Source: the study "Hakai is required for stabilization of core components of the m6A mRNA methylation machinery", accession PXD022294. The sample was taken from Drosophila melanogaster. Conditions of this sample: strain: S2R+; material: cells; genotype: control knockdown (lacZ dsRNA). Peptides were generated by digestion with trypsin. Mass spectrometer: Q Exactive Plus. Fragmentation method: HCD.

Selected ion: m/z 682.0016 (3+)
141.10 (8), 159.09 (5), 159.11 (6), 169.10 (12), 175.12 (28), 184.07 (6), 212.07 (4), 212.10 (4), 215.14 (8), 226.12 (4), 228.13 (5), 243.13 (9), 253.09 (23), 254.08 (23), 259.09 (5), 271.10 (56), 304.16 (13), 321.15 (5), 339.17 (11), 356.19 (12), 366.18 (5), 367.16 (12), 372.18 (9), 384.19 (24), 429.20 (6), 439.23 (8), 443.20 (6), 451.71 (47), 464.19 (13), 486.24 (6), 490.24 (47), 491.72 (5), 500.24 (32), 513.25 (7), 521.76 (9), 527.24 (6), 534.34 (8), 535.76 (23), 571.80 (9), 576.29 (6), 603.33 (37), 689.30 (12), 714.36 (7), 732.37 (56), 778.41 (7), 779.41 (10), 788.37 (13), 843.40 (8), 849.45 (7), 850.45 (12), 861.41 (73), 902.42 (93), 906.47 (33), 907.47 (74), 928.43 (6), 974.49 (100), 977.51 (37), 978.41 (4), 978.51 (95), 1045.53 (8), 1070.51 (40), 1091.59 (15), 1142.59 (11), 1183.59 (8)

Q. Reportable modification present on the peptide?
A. No.

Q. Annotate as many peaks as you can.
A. 141.10 -> int(PA-CO) | 159.09 -> imm(W) | 169.10 -> int(PA) | 175.12 -> y1+ | 212.10 -> int(NP) | 215.14 -> int(LE-CO) | 226.12 -> int(PQ) | 228.13 -> int(QV) | 243.13 -> int(LE) | 259.09 -> int(EE) | 304.16 -> y2+ | 372.18 -> int(LEE) | 439.23 -> int(PQVN) | 443.20 -> b7-NH3++ | 451.71 -> b7++ | 464.19 -> b3+ | 490.24 -> y3+ | 491.72 -> b8-NH3++ | 500.24 -> b8++ | 527.24 -> b9-NH3++ | 535.76 -> b9++ | 571.80 -> y9++ | 603.33 -> y4+ | 689.30 -> b5+ | 714.36 -> y5-H2O+ | 732.37 -> y5+ | 788.37 -> b6+ | 843.40 -> y6-H2O+ | 861.41 -> y6+ | 902.42 -> b7+ | 974.49 -> y7+ | 1045.53 -> y8+ | 1070.51 -> b9+ | 1142.59 -> y9+ | 1183.59 -> b10+

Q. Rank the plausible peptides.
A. YYHPQVNPALEELWER
Match confidence: confident, 99%

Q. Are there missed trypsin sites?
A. Missed sites: 0.

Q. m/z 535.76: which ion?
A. Identity of m/z 535.76: b9++ - the first 9 residues (YYHPQVNPA), charge 2+.